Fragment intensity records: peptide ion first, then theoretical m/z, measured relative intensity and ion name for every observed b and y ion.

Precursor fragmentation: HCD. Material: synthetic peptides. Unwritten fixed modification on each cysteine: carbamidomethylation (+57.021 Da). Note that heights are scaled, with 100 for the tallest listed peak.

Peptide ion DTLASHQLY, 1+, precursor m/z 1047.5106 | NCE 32
182.081 6 y1
217.082 4 b2
330.166 12 b3
401.203 13 b4
423.224 6 y3
488.235 10 b5
560.283 30 y4
625.294 43 b6
647.315 14 y5
718.352 7 y6
753.353 100 b7
831.436 3 y7
866.437 38 b8
932.484 4 y8

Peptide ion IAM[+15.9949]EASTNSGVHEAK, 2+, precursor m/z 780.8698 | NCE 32
147.113 10 y1
185.128 23 b2
218.150 19 y2
332.164 35 b3
461.206 14 b4
484.251 47 y4
515.252 47 y10^2
550.770 15 y11^2
615.291 14 y12^2
640.341 16 y6
688.809 18 y13^2
724.328 16 y14^2
727.373 20 y7
841.416 22 y8
942.464 49 y9
1029.496 100 y10
1100.533 56 y11
1229.576 50 y12
1343.590 12 b13

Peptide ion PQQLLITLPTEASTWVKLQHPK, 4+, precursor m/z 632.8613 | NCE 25
147.113 2 y1
191.116 2 y3^2
226.119 2 b2
244.166 3 y2
354.177 2 b3
467.261 4 b4
541.295 42 y14^3
578.989 5 y15^3
580.345 9 b5
647.867 2 y11^2
693.429 8 b6
712.388 4 y12^2
762.427 3 b20^3
762.912 4 y13^2
794.477 13 b7
811.438 100 y14^2
867.981 3 y15^2
907.561 1 b8
918.504 7 y16^2
975.046 1 y17^2

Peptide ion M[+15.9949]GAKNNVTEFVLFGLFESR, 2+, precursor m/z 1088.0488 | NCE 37
175.119 38 y1
205.064 40 b2
262.151 45 y2
276.101 24 b3
708.367 30 y6
855.436 30 y7
968.520 44 y8
1214.657 67 y10
1343.699 43 y11
1444.747 100 y12
1543.816 24 y13
1657.858 33 y14
1771.901 30 y15

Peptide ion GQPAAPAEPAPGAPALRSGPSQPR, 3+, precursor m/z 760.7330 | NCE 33
175.119 2 y1
186.087 9 b2
244.135 1 y4^2
272.172 2 y2
283.140 5 b3
354.177 4 b4
425.214 8 b5
583.325 2 y11^2
584.315 1 y5
641.337 1 y6
647.355 1 y13^2
695.881 15 y14^2
722.347 1 b8
728.369 2 y7
731.400 5 y15^2
779.926 74 y16^2
844.447 7 y17^2
879.966 11 y18^2
928.492 100 y19^2
964.011 14 y20^2
999.529 6 y21^2
1048.056 16 y22^2

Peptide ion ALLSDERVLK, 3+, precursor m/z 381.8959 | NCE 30
147.113 42 y1
185.128 33 b2
260.197 7 y2
322.708 23 y5^2
380.222 7 y6^2
423.738 60 y7^2
480.280 69 y8^2
515.366 7 y4
644.409 40 y5
759.436 36 y6
846.468 100 y7
959.552 2 y8

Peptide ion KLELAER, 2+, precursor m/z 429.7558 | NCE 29
175.119 17 y1
242.186 6 b2
304.162 2 y2
371.229 3 b3
375.199 12 y3
488.283 30 y4
617.325 100 y5
730.409 100 y6

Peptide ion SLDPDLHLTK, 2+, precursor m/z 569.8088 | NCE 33
147.113 17 y1
201.123 77 b2
248.160 12 y2
316.150 35 b3
361.245 12 y3
412.237 74 y7^2
413.203 2 b4
469.751 28 y8^2
498.303 17 y4
611.388 23 y5
641.314 3 b6
726.414 14 y6
778.373 4 b7
823.467 100 y7
891.457 4 b8
938.494 49 y8

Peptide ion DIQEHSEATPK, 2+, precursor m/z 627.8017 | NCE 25
147.113 4 y1
229.118 26 b2
244.166 100 y2
345.213 14 y3
357.177 31 b3
385.196 5 y7^2
416.250 13 y4
486.219 13 b4
513.746 72 y9^2
545.293 8 y5
570.288 40 y10^2
623.278 32 b5
632.325 32 y6
710.310 6 b6
769.384 46 y7
839.353 14 b7
898.427 41 y8
910.390 14 b8
1011.438 44 b9
1026.485 20 y9

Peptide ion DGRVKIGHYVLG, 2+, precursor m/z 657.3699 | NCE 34
173.056 3 b2
189.123 17 y2
288.192 2 y3
329.157 8 b3
428.225 2 b4
432.246 34 b8^2
513.778 100 b9^2
556.320 20 b5
563.312 96 b10^2
599.856 8 y11^2
619.854 40 b11^2
669.404 6 b6
726.426 6 b7
863.485 15 b8
1026.548 4 b9

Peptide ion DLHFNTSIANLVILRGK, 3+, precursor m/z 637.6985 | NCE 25
147.113 29 y1
204.134 8 y2
229.118 97 b2
343.240 16 y6^2
360.235 10 y3
366.177 44 b3
399.782 13 y7^2
408.188 7 b7^2
456.803 27 y8^2
464.730 13 b8^2
473.319 32 y4
492.322 25 y9^2
500.248 21 b9^2
513.246 12 b4
557.270 34 b10^2
586.404 100 y5
613.812 84 b11^2
642.904 10 y12^2
663.346 30 b12^2
685.472 88 y6
699.925 34 y13^2
773.459 78 y14^2
798.556 15 y7
815.368 18 b7
841.989 42 y15^2
854.481 12 b15^2
912.599 11 y8
928.452 15 b8
999.489 21 b9
1113.532 27 b10
1226.616 10 b11

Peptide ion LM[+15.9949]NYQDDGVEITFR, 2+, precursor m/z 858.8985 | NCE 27
175.119 14 y1
261.127 79 b2
322.187 23 y2
375.170 54 b3
423.235 85 y3
536.319 37 y4
538.233 34 b4
590.286 3 y10^2
665.362 65 y5
666.292 7 b5
671.817 5 y11^2
728.839 7 y12^2
764.430 11 y6
781.319 8 b6
802.357 11 y13^2
821.452 62 y7
896.345 6 b7
936.479 46 y8
953.367 1 b8
1051.505 94 y9
1179.564 94 y10
1181.478 6 b10
1294.562 4 b11
1342.627 39 y11
1395.610 1 b12
1456.670 100 y12
1603.706 1 y13